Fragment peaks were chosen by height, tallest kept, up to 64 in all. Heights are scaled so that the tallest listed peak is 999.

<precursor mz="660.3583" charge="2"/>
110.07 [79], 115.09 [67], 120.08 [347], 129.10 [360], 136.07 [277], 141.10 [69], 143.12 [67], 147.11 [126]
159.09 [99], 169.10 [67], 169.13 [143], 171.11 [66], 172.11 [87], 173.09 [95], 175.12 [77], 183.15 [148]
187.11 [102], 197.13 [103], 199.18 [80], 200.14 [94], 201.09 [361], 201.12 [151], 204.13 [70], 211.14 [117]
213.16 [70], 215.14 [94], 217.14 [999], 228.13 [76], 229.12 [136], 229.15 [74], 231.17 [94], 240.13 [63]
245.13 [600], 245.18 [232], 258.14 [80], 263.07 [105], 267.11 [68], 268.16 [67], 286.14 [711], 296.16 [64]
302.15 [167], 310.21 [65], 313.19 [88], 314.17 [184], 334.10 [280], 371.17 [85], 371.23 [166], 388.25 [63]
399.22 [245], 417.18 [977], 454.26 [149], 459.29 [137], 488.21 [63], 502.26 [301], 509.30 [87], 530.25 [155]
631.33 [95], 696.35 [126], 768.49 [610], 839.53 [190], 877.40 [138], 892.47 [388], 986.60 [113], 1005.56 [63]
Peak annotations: 120.08 F immonium; 129.10 y1-H2O+; 147.11 y1+; 334.10 b3+; 371.23 y3-NH3+; 388.25 y3+; 417.18 b4-CH4SO+; 459.29 y4+; 488.21 b5-CH4SO+; 768.49 y7+; 839.53 y8+; 986.60 y9+
Rank 1: ADM[+15.9949]FAPLVAQLK (very strong, 99%)
Elemental formula: C60H98N14O17S; Share of listed intensity explained: 29%; Stretches of unproven order: A1-M3, P6-V8, Q10-L11

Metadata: Sample conditions: organism: human gut metagenome; material: feces (ex vivo cultured gut microbiota). The digestion used trypsin. Instrument and fragmentation method: Orbitrap Exploris 480, HCD.